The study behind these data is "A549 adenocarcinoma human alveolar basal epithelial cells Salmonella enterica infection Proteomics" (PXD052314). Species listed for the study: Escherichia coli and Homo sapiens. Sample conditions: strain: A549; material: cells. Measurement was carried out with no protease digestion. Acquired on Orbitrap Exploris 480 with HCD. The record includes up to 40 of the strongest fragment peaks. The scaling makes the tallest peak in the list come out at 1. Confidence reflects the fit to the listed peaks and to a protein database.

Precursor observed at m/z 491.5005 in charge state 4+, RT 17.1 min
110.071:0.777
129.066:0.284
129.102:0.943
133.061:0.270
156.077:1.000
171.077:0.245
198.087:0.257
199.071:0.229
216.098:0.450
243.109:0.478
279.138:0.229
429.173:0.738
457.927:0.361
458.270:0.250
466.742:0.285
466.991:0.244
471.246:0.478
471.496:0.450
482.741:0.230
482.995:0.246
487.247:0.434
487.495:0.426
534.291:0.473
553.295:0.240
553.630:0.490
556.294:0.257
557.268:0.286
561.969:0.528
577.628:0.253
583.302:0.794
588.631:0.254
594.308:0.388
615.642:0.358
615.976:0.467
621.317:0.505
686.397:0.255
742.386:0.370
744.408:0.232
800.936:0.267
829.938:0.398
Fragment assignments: y1 +H 156.077, y2 +S 243.109, y4 +GE 429.173, y5 +K 557.268, y5 2+ 279.138, y7 +GK 742.386, y12 2+ 686.397, y14 2+ +ND 800.936, y14 3+ 534.291, y15 3+ +M(ox) 583.302, y16 3+ +N 621.317, b2 +TN 216.098, b2-H2O 198.087, b2-NH3 199.071, precursor-NH3 4+ 487.247, imm H 110.071, precursor-NH3 4+ iso1 487.495
Likeliest peptide: TNM(ox)NDFKRVVGKKGESH (confident)
Monoisotopic mass: 1961.9741 Da | Mass error: -0.6 ppm | Bond coverage: 9 of 16 | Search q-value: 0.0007 | Organism: Homo sapiens | Measured neutral mass: 1961.973 Da | Residues the ladder does not order: N4-D5, F6-V10, G11-K12, G14-E15